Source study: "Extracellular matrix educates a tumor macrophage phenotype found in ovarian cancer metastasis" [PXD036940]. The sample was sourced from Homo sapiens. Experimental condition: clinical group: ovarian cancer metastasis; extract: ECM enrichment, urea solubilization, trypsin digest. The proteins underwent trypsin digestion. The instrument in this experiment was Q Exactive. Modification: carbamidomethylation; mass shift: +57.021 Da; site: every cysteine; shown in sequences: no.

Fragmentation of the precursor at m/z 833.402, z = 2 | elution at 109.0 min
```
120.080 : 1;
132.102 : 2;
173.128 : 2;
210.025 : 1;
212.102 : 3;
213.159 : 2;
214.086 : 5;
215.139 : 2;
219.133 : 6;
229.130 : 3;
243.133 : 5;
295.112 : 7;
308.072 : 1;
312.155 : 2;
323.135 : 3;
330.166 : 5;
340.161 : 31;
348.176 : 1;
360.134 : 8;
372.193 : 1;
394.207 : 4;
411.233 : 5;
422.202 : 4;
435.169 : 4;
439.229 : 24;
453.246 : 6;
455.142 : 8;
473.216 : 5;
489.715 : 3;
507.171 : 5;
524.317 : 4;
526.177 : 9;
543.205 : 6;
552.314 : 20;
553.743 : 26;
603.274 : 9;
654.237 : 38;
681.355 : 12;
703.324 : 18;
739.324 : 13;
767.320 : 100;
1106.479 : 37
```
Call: FM(ox)CAQLPNQVLESI (0.99)
Molecular formula: C72H116N18O23S2
Calculated mass: 1664.7902 Da
Intensity explained: 82%
Backbone bonds with an ion: 9 of 13
Source protein: EH domain-containing protein 2 (EHD2, Q9NZN4)
Organism: Homo sapiens
Neutral mass: 1664.789 Da
Interpreted peaks: 767.320: b6 | 654.237: b5 | 1106.479: b9 | 340.161: int PNQ | 439.229: int PNQV | 552.314: int PNQVL | 703.324: b6-64 | 739.324: a6 | 681.355: int PNQVLE | 526.177: b4 | 360.134: int CAQ | 455.142: b3 | 295.112: b2 | 453.246: int QLPN | 219.133: y2 | 243.133: int LE | 473.216: int CAQL | 507.171: int M(ox)CAQ | 330.166: y3-18 | 212.102: int PN | 215.139: int LE-28 | 132.102: y1 | 213.159: int VL | 308.072: int M(ox)C | 348.176: y3 | 120.080: F immonium